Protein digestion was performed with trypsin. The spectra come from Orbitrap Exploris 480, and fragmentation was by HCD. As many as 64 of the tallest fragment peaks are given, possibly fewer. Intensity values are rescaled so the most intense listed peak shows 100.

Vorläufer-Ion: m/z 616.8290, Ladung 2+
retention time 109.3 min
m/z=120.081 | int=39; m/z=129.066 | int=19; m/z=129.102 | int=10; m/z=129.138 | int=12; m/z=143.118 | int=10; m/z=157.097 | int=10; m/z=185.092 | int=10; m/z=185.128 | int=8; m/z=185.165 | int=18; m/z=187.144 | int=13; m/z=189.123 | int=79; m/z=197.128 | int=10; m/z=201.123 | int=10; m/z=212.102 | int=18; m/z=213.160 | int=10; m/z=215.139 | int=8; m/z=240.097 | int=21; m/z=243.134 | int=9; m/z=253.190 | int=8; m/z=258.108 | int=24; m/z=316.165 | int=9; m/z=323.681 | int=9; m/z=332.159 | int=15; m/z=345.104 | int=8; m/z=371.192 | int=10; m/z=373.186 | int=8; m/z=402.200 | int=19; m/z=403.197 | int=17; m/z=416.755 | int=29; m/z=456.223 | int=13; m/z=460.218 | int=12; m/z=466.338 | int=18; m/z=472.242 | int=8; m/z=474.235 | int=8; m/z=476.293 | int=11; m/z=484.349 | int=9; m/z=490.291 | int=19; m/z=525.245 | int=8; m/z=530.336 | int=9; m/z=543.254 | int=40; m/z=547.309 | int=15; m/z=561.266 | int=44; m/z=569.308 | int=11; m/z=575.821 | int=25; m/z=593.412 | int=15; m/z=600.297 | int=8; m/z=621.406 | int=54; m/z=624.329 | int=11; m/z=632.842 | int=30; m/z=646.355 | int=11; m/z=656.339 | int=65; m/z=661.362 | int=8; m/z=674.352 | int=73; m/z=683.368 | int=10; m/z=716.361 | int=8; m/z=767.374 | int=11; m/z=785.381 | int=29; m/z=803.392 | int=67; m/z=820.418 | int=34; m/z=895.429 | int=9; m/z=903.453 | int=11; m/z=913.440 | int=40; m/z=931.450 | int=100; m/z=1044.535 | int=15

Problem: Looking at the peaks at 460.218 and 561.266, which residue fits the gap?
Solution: The gap comes to 101.048. The residue that fits is threonine (T), residue mass 101.048.

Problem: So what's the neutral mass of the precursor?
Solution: The value is 1231.643 Da, the product of (m/z − 1.00728) and 2.

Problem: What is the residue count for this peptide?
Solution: 12 residues.

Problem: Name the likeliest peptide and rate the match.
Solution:
1. SPFAGTIEQIVA - 0.99

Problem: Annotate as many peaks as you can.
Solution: [(120.081, "imm F"), (129.066, "int(AG)"), (157.097, "a2"), (185.092, "b2"), (185.165, "int(IV-CO)"), (187.144, "int(TI-CO)"), (189.123, "y2"), (197.128, "int(TI-H2O)"), (213.160, "int(IV)"), (215.139, "int(TI)"), (240.097, "int(EQ-H2O)"), (243.134, "int(IE)"), (258.108, "int(EQ)"), (316.165, "int(PFA)"), (332.159, "b3"), (371.192, "int(IEQ)"), (373.186, "int(PFAG)"), (403.197, "b4"), (460.218, "b5"), (472.242, "int(TIEQ)"), (474.235, "int(PFAGT)"), (543.254, "b6-H2O"), (561.266, "b6"), (646.355, "a7"), (656.339, "b7-H2O"), (674.352, "b7"), (785.381, "b8-H2O"), (803.392, "b8"), (903.453, "a9"), (913.440, "b9-H2O"), (931.450, "b9"), (1044.535, "b10")]

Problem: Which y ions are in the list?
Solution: y2.

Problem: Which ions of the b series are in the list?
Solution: b2, b3, b4, b5, b6, b7, b8, b9 and b10.

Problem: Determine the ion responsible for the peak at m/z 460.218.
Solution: The peak at m/z 460.218 comes from b5, that is, the first 5 residues (SPFAG), charge 1+.